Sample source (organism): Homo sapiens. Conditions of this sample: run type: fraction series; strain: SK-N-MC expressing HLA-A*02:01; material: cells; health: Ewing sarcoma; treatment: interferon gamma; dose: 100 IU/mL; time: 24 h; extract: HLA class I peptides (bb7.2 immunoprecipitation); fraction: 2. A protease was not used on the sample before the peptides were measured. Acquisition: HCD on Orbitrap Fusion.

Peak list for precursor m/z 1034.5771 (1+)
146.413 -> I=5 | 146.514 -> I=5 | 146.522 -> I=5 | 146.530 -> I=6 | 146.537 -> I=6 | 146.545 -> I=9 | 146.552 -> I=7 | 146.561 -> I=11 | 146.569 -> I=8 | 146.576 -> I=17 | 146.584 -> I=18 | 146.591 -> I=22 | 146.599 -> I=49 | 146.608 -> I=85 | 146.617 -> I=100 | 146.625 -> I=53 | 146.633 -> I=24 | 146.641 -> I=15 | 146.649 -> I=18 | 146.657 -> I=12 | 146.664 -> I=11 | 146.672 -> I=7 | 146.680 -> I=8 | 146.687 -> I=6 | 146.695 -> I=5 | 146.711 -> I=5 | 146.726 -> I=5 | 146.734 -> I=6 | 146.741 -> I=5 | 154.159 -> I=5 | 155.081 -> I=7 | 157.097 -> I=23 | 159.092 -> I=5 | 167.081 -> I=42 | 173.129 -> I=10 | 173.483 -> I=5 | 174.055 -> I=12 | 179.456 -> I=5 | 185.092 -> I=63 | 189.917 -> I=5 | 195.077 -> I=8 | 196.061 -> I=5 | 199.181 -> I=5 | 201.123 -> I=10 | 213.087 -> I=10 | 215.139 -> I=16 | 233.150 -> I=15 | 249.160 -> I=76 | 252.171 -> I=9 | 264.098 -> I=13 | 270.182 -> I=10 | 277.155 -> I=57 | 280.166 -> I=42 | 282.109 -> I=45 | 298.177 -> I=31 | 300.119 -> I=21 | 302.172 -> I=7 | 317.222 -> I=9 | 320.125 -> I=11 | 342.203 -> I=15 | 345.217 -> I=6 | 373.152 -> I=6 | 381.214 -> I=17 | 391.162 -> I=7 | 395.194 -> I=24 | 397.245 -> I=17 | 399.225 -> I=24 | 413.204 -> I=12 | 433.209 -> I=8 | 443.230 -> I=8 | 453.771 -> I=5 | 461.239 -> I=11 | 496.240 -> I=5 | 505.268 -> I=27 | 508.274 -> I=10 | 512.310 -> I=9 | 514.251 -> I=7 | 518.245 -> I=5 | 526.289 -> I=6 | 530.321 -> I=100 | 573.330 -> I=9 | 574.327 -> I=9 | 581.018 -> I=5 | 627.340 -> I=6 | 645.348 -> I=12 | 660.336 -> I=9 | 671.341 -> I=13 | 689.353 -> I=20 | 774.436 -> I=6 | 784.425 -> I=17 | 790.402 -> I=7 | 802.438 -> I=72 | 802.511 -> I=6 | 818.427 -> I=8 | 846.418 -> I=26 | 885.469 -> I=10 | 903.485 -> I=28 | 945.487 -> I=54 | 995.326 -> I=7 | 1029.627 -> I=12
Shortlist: {"YLLDPSITL": "firm"}
Modified residues: none
Formula: C49H79N9O15
Intensity explained: 38%
Bond coverage: 6 of 8
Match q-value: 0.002
Protein's organism: Homo sapiens
Residues whose order the peaks leave open: Y1-L2, P5-S6
Explained peaks: [(215.139, "y2-18"), (233.150, "y2"), (249.160, "a2"), (277.155, "b2"), (280.166, "PSI-18 internal"), (282.109, "DPS-18 internal"), (298.177, "PSI internal"), (300.119, "DPS internal"), (302.172, "SIT internal"), (342.203, "LLD internal"), (399.225, "PSIT internal"), (413.204, "LDPS internal"), (505.268, "b4"), (512.310, "y5-18"), (530.321, "y5"), (627.340, "y6-18"), (645.348, "y6"), (671.341, "b6-18"), (689.353, "b6"), (784.425, "b7-18"), (802.438, "b7"), (885.469, "b8-18"), (903.485, "b8")]